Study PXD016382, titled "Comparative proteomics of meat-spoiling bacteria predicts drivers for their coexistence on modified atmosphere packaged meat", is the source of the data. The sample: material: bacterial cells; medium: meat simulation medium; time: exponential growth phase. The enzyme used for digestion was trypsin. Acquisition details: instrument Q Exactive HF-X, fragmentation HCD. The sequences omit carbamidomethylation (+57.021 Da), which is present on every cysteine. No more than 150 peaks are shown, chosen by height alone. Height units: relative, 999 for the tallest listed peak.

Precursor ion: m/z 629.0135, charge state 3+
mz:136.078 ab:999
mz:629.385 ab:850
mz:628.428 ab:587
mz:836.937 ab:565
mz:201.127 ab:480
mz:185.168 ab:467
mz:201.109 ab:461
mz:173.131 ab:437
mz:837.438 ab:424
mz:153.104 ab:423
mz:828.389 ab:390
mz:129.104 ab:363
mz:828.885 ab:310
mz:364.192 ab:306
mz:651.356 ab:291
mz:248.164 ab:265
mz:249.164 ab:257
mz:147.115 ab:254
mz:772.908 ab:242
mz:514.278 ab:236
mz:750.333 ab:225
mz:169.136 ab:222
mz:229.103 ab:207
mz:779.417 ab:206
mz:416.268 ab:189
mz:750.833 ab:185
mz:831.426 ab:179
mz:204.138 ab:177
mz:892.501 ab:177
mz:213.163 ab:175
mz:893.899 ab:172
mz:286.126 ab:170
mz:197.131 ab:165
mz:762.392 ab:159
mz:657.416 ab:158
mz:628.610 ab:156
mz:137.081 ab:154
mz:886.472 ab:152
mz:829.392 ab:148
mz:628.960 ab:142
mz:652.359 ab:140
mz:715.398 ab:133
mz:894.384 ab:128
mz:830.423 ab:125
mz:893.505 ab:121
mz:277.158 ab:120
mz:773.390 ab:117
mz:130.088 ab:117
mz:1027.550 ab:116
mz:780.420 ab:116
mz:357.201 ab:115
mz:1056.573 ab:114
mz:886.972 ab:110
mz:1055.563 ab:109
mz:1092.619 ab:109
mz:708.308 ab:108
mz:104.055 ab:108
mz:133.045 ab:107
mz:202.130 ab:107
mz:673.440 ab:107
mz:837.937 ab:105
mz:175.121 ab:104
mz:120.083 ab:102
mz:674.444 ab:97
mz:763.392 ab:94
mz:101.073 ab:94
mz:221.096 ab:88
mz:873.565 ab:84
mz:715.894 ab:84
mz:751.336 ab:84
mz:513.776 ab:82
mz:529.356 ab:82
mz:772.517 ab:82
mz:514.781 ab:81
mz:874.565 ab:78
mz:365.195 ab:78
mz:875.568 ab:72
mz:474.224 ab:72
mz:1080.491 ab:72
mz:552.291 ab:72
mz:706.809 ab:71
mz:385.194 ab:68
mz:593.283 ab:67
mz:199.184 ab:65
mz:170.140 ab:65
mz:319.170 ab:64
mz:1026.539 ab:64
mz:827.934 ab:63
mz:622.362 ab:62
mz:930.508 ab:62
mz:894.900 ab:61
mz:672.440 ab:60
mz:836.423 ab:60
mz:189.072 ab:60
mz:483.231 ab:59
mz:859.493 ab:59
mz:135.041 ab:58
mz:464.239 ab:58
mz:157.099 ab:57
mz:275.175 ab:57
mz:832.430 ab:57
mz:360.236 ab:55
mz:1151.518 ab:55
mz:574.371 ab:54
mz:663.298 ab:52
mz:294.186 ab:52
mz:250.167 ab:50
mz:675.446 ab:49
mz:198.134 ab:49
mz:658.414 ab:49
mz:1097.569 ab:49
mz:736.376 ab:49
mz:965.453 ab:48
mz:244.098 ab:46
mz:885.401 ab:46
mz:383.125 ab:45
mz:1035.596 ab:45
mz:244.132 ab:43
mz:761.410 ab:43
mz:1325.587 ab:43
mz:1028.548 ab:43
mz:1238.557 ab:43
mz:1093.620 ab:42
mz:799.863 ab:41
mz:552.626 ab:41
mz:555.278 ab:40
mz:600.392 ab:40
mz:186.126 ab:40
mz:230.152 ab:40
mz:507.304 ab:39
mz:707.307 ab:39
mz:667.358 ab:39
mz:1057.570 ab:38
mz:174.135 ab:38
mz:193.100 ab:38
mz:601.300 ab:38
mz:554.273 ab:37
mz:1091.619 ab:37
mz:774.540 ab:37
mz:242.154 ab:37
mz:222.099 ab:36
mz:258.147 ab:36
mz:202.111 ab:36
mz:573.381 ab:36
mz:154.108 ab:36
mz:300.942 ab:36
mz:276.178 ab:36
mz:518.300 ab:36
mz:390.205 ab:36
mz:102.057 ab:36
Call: IVQDADRLDAMGAIGIAR (firm)
Molecular formula: C79H137N25O26S; Calculated mass: 1883.9887 Da; Precursor error: +15.9 ppm; Stretches of unproven order: A5-D6, R7-D9, G15-A17
What each peak is: 101.073: Q immonium, 104.055: M immonium, 175.121: y1+, 185.168: a2+, 213.163: b2+, 416.268: y4+, 513.776: b9++, 529.356: y5+, 600.392: y6+, 622.362: y12++, 657.416: y7+, 658.414: y7+ isotope, 715.398: y14++, 715.894: y14++ isotope, 772.908: y15++, 827.934: y16-H2O++, 836.937: y16++, 837.438: y16++ isotope, 837.937: y16++ 2nd isotope, 859.493: y9+, 886.472: y17++, 886.972: y17++ isotope, 1026.539: b9+, 1097.569: b10+